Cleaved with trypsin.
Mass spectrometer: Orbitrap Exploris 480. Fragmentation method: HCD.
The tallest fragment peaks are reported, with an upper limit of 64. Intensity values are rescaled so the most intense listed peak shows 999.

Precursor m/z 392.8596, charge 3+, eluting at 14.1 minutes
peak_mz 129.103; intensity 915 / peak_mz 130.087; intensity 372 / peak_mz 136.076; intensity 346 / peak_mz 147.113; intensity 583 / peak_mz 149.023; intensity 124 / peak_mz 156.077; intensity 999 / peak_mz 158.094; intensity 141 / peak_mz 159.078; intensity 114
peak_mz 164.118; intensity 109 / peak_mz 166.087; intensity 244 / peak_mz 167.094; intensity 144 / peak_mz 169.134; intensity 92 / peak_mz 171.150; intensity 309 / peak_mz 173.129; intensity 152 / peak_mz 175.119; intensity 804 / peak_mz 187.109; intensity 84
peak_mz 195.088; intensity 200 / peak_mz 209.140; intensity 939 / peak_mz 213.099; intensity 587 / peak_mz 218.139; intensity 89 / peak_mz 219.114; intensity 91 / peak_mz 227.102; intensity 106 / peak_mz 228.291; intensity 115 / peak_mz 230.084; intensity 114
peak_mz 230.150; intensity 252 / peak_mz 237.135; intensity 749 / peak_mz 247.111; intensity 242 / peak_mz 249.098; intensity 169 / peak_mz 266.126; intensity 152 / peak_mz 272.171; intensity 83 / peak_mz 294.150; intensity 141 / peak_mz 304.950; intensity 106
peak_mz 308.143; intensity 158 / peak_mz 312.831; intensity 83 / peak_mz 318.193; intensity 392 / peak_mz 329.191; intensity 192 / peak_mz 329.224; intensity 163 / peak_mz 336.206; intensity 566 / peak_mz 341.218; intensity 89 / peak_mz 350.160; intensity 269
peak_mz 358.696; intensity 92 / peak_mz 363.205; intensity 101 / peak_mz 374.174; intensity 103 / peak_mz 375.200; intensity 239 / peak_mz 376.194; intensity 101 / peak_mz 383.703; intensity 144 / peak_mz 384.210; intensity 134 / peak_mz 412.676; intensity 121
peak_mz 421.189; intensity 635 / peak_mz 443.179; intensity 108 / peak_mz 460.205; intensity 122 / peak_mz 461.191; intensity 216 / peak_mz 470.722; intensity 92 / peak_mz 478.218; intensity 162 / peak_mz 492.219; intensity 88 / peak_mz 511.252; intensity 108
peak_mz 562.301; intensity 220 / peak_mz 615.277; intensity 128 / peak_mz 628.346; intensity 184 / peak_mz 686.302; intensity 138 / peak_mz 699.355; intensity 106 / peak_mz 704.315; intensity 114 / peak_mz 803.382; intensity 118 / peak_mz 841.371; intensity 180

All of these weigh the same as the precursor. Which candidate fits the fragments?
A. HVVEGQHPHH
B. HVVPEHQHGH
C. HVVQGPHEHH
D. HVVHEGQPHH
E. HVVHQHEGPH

(B)

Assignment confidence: very high
Fragment matches: y1 (156.077), y2-H2O (195.088), a2 (209.140), y2 (213.099), int(PE) (227.102), b2 (237.135), int(HQ) (266.126), y5++ (308.143), b3-H2O (318.193), b3 (336.206), y3 (350.160), y7-NH3++ (412.676), y7++ (421.189), y4-H2O (460.205), y4-NH3 (461.191), y8++ (470.722), y4 (478.218), int(PEHQ) (492.219), b9++ (511.252), b5 (562.301), y5 (615.277), int(PEHQHG) (686.302), b6 (699.355), y7 (841.371)